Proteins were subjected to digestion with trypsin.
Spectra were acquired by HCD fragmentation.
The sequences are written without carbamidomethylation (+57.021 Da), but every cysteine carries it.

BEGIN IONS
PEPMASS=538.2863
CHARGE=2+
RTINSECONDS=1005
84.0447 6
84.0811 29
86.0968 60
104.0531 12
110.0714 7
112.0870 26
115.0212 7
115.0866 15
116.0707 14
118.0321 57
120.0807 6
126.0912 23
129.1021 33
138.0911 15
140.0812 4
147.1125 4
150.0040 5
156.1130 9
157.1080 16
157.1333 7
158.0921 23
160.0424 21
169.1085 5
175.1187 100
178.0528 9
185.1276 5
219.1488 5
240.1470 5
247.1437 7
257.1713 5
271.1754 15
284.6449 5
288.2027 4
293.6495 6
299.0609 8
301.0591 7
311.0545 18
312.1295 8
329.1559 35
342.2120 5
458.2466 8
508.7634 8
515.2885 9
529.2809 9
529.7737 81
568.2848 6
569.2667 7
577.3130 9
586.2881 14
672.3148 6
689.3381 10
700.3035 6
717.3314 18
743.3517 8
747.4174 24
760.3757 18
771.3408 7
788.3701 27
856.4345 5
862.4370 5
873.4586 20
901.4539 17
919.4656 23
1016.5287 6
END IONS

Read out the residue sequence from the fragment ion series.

Precursor m/z 538.2863, charge 2+, neutral mass 1074.558 Da.

y ladder from the C-terminus, baseline water + proton = 19.018:
y1 175.1187: +156.1009 = R
y2 288.2027: +113.0840 = L/I
y? 577.3130: +289.1103 = a gap that this step does not resolve
y? 747.4174: +170.1044 = a mass that would fit A + V, or G + L/I
y? 862.4370: +115.0196 = D
y? 919.4656: +57.0286 = G
Going from the last y ion to the whole peptide (MH+): 156.10 = R

b series, read from the N-terminus, starting from a proton (1.007):
b? 329.1559: +328.1486 = a gap that this step does not resolve
b? 586.2881: +257.1322 = a mass that would fit A + W, or E + K, or R + T
b? 717.3314: +131.0433 = M
b? 788.3701: +71.0387 = A
b? 901.4539: +113.0838 = L/I
From: last b ion; to: whole peptide (MH+ - H2O); difference: 156.10 = R

Joining the ladders at b 586.2881 and y 577.3130: 87.03 = S

Result: RGD{170.1044}SMALR, incomplete where a mass is shown. Leu and Ile weigh the same, so both are written L.

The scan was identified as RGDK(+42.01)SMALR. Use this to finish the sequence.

K(+42.01) weighs 170.106, for the gap of 170.1044.
Whole peptide: calculated 1074.560 Da, measured 1074.558.

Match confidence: 90%
Peak assignments:
- imm. L/I, 86.0968
- imm. M, 104.0531
- imm. R-NH3, 112.0870
- imm. K(ac)-NH3, 126.0912
- y1-H2O, 157.1080
- AL-CO internal, 157.1333
- y1-NH3, 158.0921
- y1, 175.1187
- AL internal, 185.1276
- y2-NH3, 271.1754
- b5-H2O++, 284.6449
- y2, 288.2027
- b5++, 293.6495
- b3-NH3, 312.1295
- b3, 329.1559
- y3-NH3, 342.2120
- precursor-H2O++, 529.2809
- precursor-NH3++, 529.7737
- b5-H2O, 568.2848
- b5-NH3, 569.2667
- y5, 577.3130
- b5, 586.2881
- a6, 689.3381
- b6-NH3, 700.3035
- b6, 717.3314
- y6, 747.4174
- a7, 760.3757
- b7-NH3, 771.3408
- b7, 788.3701
- y7, 862.4370
- a8, 873.4586
- b8, 901.4539
- y8, 919.4656